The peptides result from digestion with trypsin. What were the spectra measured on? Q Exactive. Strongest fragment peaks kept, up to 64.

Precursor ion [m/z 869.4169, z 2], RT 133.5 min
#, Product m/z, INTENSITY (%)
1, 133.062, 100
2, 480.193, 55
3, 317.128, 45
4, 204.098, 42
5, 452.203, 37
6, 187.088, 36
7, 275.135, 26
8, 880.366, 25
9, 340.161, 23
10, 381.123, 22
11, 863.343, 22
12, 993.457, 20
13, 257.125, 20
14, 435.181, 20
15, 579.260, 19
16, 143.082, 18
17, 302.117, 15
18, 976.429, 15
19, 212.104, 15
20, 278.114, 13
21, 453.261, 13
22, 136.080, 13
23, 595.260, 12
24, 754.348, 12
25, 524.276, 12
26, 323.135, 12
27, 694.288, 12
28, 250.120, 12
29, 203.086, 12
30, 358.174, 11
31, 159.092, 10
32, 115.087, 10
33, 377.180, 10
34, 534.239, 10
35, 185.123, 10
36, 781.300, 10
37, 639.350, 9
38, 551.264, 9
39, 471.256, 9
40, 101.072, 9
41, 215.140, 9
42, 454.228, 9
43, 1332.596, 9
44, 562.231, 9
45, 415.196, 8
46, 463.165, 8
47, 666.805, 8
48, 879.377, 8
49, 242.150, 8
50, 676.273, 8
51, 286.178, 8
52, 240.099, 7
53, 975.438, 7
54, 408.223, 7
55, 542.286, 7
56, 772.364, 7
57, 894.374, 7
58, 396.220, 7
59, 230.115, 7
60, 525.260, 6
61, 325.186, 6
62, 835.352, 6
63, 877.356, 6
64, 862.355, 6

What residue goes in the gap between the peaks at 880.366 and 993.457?
It works out to 113.091, which fits leucine or isoleucine (L/I) (residue mass 113.084).

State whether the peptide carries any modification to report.
Yes, the following: deamidation on N6.

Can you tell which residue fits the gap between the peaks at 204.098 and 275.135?
Subtraction gives 71.037, which matches the residue mass of alanine (A) (71.037).

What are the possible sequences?
#1 VCNYVN[+0.9840]WIQQTIAAN (0.98)

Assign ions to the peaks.
133.062 (y1+), 480.193 (b4+), 317.128 (b3+), 204.098 (y2+), 275.135 (y3+), 880.366 (b7+), 340.161 (int. QQT-H2O), 381.123 (int. CNY), 863.343 (b7-NH3+), 993.457 (b8+), 257.125 (y3-H2O+), 579.260 (b5+), 143.082 (int. AA), 302.117 (int. N[+0.9840]W), 976.429 (b8-NH3+), 212.104 (int. QT-H2O), 278.114 (int. NY), 694.288 (b6+), 250.120 (int. NY-CO), 203.086 (b2+), 358.174 (int. QQT), 159.092 (Imm-W), 115.087 (int. AA-CO), 377.180 (int. NYV), 551.264 (a5+), 471.256 (y5-H2O+), 101.072 (Imm-Q), 215.140 (int. TI), 1332.596 (b11-H2O+), 562.231 (b5-NH3+), 415.196 (int. N[+0.9840]WI), 463.165 (b4-NH3+), 242.150 (int. IQ), 676.273 (b6-H2O+), 286.178 (int. TIA), 975.438 (b8-H2O+), 230.115 (int. QT), 862.355 (b7-H2O+)